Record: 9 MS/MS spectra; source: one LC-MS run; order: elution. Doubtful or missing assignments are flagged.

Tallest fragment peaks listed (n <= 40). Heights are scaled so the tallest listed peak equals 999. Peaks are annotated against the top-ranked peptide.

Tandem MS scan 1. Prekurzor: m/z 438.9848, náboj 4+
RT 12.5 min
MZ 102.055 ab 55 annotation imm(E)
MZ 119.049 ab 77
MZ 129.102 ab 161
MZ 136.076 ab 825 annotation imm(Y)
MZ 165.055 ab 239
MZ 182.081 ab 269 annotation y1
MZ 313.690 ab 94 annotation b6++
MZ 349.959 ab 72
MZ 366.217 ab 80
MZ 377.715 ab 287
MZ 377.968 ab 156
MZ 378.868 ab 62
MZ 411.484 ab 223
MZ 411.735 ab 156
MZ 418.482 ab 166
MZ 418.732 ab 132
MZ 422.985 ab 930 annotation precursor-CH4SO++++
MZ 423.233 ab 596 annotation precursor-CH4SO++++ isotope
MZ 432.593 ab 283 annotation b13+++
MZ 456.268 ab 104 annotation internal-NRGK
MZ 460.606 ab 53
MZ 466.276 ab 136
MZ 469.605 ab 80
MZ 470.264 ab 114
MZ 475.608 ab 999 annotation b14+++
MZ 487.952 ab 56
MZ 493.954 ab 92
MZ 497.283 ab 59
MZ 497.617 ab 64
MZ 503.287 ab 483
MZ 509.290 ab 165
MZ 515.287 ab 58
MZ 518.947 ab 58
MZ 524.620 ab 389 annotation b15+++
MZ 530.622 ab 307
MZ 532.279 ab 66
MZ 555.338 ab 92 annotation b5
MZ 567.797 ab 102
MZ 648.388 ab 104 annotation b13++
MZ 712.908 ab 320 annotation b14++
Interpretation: VNRGKAGVKRSAAEM[+15.9949]Y [90%]
PTMs: oxidation on M15; Share of listed intensity explained: 58%; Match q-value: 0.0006; Protein match: Heterogeneous nuclear ribonucleoproteins C1/C2 (HNRNPC, P07910); Specificity: one end was not made by the enzyme; Order not shown by the fragments: V1-K5, G7-A13

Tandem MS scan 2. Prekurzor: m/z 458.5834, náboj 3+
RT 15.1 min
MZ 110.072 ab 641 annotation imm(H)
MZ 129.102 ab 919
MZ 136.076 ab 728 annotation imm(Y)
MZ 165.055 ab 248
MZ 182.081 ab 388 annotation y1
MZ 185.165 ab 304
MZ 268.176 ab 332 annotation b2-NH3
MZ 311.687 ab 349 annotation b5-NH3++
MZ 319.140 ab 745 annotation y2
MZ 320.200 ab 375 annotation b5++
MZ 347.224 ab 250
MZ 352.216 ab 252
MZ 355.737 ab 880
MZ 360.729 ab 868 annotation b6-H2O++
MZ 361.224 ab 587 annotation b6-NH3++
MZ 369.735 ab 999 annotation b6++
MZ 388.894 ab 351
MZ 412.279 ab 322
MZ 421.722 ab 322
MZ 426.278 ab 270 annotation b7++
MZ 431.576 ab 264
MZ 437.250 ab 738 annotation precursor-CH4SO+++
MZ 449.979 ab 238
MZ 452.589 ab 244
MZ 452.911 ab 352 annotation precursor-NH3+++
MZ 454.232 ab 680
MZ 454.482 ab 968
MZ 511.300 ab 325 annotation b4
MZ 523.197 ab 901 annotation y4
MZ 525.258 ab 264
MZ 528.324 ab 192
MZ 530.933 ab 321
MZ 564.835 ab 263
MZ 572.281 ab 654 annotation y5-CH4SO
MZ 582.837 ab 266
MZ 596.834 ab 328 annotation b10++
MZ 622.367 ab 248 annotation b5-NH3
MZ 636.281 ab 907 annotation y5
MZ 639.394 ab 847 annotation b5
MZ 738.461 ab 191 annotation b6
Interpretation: KRPEKVIGM[+15.9949]HY [99%]
PTMs: oxidation on M9; Share of listed intensity explained: 61%; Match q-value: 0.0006; Protein match: Trifunctional enzyme subunit alpha, mitochondrial (HADHA, P40939); Specificity: one end was not made by the enzyme; Order not shown by the fragments: K1-E4, G8-M9

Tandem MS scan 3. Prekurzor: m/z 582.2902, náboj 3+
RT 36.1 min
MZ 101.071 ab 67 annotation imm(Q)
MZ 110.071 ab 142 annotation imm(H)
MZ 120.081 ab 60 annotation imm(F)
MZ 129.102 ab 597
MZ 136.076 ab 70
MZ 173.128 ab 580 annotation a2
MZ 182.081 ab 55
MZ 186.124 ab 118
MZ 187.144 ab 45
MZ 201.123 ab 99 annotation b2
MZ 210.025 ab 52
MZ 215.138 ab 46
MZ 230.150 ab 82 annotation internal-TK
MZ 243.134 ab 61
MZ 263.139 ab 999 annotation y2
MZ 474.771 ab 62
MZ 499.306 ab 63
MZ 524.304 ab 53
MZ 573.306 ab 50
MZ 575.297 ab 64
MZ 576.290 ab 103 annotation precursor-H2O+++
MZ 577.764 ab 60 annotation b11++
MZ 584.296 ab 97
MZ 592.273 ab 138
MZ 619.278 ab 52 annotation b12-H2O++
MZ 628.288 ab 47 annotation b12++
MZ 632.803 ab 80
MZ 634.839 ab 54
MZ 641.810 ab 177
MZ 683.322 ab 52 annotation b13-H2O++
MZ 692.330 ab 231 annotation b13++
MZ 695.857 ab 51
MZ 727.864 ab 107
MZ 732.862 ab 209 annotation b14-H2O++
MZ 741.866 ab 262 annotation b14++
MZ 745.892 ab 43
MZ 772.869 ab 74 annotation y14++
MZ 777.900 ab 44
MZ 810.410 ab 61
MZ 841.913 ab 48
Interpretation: TVDGQRHSTGDTKVPF [90%]
PTMs: none; Share of listed intensity explained: 58%; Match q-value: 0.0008; Protein match: Glutaminase kidney isoform, mitochondrial (GLS, O94925); Specificity: one end was not made by the enzyme; Order not shown by the fragments: T1-V2, D3-D11, P15-F16

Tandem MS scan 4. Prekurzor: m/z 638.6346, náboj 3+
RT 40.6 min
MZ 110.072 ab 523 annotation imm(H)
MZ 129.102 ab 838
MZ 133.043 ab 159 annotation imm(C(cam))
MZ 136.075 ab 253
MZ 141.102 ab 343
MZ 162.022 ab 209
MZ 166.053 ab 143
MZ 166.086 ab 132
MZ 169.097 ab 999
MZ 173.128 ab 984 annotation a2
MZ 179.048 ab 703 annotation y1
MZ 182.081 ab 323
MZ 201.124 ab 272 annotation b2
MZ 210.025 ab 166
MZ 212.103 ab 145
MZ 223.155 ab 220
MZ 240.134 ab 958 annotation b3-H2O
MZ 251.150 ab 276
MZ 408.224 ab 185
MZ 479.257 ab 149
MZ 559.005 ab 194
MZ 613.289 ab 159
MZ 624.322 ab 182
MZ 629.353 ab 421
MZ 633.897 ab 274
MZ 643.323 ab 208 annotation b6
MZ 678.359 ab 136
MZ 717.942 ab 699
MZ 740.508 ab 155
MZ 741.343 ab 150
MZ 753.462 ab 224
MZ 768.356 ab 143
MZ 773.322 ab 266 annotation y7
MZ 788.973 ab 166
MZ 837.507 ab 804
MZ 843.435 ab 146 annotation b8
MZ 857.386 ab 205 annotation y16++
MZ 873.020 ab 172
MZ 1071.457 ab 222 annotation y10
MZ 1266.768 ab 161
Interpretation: SIGPC[+57.0215]KSLPNSPSHSSVC[+57.0215] [90%]
PTMs: carbamidomethylation on C5 and carbamidomethylation on C18; Share of listed intensity explained: 36%; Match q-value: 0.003; Protein match: Arf-GAP with GTPase, ANK repeat and PH domain-containing protein 1 (AGAP1, Q9UPQ3); Specificity: one end was not made by the enzyme; Order not shown by the fragments: S1-I2, G3-K6, S7-L8, P9-S11, P12-V17

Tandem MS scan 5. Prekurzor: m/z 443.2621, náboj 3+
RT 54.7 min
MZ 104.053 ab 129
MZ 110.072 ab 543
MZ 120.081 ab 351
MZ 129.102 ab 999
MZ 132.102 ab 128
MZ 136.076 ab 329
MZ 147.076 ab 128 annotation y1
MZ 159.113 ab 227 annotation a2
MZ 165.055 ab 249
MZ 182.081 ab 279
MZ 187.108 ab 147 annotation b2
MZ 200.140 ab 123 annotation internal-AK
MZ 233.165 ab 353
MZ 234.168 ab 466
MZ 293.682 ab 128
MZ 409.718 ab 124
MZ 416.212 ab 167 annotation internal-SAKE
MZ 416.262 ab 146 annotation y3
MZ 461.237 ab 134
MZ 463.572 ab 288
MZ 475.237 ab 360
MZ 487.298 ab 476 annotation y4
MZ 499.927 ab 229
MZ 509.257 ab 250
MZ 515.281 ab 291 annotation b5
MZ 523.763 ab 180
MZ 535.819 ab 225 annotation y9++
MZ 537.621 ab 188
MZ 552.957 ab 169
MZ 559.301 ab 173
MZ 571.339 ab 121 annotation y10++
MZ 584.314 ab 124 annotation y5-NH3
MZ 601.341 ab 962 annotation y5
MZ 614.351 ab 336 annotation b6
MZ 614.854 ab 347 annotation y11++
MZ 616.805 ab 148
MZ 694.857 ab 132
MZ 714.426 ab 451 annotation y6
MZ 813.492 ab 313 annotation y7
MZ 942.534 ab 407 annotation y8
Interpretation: VSAKEVLNARIQ [99%]
PTMs: none; Share of listed intensity explained: 44%; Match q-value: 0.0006; Protein match: Mitofusin-2 (MFN2, O95140); Specificity: one end was not made by the enzyme; Order not shown by the fragments: R10-I11

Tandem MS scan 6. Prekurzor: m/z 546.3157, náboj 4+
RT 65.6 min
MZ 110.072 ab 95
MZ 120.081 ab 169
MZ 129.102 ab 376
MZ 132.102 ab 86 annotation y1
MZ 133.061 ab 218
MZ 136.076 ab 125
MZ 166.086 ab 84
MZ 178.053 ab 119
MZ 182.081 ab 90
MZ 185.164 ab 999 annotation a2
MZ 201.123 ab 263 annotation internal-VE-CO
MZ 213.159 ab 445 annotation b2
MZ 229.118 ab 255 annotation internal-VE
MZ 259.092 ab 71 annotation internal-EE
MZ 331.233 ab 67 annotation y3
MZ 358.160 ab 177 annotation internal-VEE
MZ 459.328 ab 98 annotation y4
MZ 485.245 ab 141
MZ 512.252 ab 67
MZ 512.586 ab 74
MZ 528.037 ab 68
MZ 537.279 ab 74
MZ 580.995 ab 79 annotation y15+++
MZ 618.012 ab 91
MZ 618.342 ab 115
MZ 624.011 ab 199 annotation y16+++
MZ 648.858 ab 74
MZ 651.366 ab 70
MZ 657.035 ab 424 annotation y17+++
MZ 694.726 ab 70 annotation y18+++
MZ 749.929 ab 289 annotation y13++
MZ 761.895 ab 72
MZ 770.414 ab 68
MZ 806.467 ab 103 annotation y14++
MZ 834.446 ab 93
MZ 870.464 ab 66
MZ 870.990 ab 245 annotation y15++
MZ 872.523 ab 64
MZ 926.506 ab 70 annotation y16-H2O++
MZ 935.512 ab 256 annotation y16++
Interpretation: VLVEEIPRNQMGKIDKKAL as its M+1 isotope [99%]
PTMs: none; Share of listed intensity explained: 63%; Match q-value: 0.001; Protein match: Malonate--CoA ligase ACSF3, mitochondrial (ACSF3, Q4G176); Order not shown by the fragments: P7-D15, K17-A18

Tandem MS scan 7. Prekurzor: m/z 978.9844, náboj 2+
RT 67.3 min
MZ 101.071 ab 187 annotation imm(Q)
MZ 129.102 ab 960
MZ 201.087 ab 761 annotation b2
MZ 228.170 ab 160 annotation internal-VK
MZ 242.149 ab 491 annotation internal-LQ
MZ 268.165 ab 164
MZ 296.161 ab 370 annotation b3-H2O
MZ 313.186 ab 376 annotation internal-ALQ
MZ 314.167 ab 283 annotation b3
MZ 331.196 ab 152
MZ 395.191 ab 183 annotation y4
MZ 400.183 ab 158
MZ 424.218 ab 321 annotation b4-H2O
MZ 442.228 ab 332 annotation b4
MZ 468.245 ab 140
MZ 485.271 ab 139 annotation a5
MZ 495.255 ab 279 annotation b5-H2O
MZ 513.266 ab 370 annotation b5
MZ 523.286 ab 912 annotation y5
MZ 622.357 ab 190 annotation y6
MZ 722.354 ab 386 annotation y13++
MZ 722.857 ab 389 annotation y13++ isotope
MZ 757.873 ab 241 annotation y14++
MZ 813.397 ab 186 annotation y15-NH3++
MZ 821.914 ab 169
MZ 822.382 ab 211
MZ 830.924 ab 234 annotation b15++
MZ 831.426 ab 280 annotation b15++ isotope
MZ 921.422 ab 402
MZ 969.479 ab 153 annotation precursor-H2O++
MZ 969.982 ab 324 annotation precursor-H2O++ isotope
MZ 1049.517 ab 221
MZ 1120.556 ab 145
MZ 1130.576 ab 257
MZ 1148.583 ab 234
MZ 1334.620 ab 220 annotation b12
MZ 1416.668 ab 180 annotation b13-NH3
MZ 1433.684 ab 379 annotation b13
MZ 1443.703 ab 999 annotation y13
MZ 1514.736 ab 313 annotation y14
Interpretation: EALQAPAC[+57.0215]HENLVKVGGY as its M+1 isotope [90%]
PTMs: carbamidomethylation on C8; Share of listed intensity explained: 75%; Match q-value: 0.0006; Protein match: AP-2 complex subunit alpha-2 (AP2A2, O94973); Order not shown by the fragments: E1-A2, P6-L12, G16-Y18

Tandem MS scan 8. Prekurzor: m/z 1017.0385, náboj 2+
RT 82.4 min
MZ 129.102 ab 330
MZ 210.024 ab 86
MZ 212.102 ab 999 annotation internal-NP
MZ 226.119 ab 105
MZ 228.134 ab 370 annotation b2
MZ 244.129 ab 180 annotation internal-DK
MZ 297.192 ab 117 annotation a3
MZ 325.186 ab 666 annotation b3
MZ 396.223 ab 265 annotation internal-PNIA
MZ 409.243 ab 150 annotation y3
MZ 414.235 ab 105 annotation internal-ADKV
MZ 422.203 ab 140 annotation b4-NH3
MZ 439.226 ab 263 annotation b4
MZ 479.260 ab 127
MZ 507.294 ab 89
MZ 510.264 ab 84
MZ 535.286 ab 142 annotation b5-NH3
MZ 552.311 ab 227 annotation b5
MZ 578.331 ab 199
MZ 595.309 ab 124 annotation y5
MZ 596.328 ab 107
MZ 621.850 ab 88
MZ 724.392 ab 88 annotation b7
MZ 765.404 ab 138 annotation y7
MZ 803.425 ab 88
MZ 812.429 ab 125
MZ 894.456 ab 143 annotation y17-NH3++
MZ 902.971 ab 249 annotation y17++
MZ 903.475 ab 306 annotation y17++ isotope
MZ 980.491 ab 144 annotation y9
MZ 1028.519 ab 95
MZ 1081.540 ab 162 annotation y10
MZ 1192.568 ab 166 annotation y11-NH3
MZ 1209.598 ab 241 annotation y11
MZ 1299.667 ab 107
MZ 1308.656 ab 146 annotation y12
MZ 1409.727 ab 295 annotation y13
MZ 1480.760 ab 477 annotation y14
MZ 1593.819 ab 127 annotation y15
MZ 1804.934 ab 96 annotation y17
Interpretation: INPNIATVQTSQGLADKVY as its M+1 isotope [99%]
PTMs: none; Share of listed intensity explained: 80%; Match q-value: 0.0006; Protein match: Multifunctional protein CAD (CAD, P27708); Order not shown by the fragments: I1-N2, S11-Q12, G13-L14, A15-D16, K17-Y19

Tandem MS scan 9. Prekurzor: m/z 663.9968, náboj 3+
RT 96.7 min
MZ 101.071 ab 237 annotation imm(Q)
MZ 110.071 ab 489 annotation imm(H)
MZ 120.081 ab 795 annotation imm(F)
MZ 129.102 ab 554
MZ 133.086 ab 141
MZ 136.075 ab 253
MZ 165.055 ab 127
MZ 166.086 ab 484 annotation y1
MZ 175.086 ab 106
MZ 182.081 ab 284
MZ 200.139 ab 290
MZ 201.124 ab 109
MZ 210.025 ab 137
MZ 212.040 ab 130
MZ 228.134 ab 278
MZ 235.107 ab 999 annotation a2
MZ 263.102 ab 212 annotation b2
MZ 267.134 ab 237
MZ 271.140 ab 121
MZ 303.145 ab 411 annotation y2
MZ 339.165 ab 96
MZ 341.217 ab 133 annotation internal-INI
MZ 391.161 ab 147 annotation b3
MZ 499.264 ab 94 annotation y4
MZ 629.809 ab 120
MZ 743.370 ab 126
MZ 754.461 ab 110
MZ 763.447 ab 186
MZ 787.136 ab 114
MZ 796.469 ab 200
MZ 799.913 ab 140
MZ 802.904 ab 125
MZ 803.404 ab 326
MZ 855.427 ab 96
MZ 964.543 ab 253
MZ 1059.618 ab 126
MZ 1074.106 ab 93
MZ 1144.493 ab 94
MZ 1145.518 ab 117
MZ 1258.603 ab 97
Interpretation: DFQINILGEKDDTPVHF as its M+2 isotope [50%]; alternatively DFQIN[+0.9840]ILGEKDDTPVHF as its M+1 isotope [35%]
The 1 Da shift has two readings: isotope or deamidation.
Protein match: E3 ubiquitin-protein ligase Hakai (CBLL1, Q75N03)

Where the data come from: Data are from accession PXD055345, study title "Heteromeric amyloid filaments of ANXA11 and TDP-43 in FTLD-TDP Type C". Sample origin: Homo sapiens. Recorded for this sample: material: prefrontal cortex, sarkosyl-insoluble filament extract; clinical group: FTLD-TDP type C; extract: sarkosyl-insoluble, chymotrypsin digest; fraction: 4. Protease used: chymotrypsin. Tandem mass spectra were obtained on Q Exactive Plus by means of HCD fragmentation.